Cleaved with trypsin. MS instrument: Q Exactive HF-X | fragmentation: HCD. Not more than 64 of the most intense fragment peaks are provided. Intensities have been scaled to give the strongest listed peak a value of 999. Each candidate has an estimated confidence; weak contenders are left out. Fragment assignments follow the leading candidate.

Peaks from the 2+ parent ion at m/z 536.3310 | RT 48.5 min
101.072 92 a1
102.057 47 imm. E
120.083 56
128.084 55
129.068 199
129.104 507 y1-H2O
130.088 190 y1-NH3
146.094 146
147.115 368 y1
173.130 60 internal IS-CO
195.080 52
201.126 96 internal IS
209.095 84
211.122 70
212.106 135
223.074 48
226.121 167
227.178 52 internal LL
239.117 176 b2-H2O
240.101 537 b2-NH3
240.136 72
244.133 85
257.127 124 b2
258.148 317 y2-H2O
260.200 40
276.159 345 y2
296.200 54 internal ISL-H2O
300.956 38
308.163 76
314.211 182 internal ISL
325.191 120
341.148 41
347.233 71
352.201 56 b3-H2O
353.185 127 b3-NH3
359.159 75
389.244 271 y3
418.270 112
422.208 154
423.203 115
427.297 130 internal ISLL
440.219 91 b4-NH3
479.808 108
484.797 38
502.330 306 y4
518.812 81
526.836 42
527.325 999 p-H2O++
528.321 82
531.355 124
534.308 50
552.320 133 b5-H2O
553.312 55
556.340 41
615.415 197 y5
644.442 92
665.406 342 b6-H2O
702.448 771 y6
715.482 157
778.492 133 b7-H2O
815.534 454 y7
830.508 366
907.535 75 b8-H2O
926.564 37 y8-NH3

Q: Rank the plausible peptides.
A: QQISLLIEK
How sure: 99%